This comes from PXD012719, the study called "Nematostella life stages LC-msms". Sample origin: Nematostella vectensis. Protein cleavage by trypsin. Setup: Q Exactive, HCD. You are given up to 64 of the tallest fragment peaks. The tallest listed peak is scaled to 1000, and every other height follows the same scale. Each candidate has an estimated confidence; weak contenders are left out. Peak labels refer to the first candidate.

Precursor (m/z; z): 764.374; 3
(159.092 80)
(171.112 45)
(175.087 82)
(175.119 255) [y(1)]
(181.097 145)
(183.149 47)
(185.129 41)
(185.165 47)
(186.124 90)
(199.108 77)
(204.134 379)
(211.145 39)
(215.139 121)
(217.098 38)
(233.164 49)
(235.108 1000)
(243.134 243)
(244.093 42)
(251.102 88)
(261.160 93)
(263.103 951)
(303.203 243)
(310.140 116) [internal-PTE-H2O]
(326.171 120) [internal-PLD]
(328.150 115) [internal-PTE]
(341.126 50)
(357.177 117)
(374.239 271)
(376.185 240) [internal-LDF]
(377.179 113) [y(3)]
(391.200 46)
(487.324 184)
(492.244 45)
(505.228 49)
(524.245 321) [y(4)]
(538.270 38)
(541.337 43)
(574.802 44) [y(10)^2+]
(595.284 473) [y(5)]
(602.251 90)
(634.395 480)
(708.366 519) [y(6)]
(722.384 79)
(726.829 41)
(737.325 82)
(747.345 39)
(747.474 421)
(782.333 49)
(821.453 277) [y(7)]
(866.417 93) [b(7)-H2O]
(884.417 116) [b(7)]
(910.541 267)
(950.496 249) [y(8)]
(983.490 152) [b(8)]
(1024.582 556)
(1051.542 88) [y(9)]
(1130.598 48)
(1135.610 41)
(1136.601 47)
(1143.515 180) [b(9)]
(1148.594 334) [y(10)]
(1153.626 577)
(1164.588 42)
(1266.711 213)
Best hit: YPLDFTFVC(cam)PTEIIAFSDR
Est. probability: 99%
PTMs: carbamidomethylation on C9; Formula: C107H155N23O31S; Share of listed intensity explained: 33%; Cleavages seen: 11 of 18; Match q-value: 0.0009; Measured neutral mass: 2290.100 Da; Order taken from the database: Y1-F7, S17-D18